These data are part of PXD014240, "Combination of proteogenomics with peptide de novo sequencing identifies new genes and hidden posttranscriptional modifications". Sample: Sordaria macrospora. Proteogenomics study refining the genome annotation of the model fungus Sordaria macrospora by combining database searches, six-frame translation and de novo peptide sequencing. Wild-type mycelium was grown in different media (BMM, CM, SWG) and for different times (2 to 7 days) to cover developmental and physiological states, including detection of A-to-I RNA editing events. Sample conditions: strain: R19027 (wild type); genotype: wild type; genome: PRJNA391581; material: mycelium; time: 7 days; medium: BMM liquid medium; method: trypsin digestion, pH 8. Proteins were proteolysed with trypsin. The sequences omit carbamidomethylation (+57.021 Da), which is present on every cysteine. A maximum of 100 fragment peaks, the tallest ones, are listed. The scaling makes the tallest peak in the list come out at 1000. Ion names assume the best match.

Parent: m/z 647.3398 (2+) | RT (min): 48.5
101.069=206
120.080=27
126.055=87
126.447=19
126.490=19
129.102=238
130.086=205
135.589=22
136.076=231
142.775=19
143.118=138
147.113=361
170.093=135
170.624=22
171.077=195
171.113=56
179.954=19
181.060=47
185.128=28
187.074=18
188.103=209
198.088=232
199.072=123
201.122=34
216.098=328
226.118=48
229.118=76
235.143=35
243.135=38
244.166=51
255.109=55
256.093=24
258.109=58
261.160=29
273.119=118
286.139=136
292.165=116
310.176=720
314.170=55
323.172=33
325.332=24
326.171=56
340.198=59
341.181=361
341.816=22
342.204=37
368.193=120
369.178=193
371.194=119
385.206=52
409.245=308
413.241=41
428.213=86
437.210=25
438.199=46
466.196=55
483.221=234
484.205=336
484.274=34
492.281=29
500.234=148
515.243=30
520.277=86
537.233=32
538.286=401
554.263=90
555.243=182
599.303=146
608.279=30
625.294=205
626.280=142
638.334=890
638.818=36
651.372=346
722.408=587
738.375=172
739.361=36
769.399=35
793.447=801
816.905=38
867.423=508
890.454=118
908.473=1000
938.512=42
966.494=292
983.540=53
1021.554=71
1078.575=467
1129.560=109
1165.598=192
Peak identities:
- y8, 908.473
- precursor-H2O++, 638.334
- y7, 793.447
- y2, 310.176
- y6, 722.408
- b9-H2O, 867.423
- y10, 1078.575
- y4, 538.286
- y1, 147.113
- y5, 651.372
- b5-NH3, 484.205
- b2, 216.098
- y3, 409.245
- b10-H2O, 966.494
- y1-H2O, 129.102
- b5-H2O, 483.221
- b2-H2O, 198.088
- Imm-Y, 136.076
- a2, 188.103
- a1, 101.069
- b7-H2O, 625.294
- y1-NH3, 130.086
- b4-NH3, 369.178
- b6-NH3, 555.243
- b8-H2O, 738.375
- b7-NH3, 626.280
- int(GL-CO), 143.118
- int(GLD), 286.139
- b2-NH3, 199.072
- b4-H2O, 368.193
- int(LDAA), 371.194
- b3, 273.119
- y8-H2O, 890.454
- y2-H2O, 292.165
- b11-H2O, 1129.560
- b6-H2O, 554.263
- y4-H2O, 520.277
- int(LD), 229.118
- y9, 1021.554
- int(DAA), 258.109
- int(GL), 171.113
- int(AIE), 314.170
- b3-H2O, 255.109
- int(AAIE), 385.206
- int(AIEV), 413.241
- int(IE), 243.135
- int(IEV), 342.204
- b8-NH3, 739.361
- precursor-NH3++, 638.818
- int(LD-CO), 201.122
- int(AI), 185.128
- b3-NH3, 256.093
Proposed sequence: QSGLDAAIEVYK (0.99)
Modified residues: none
Calculated mass: 1292.6612 Da
Precursor error: +2.9 ppm
Share of listed intensity explained: 83%
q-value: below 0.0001
Observed mass: 1292.665 Da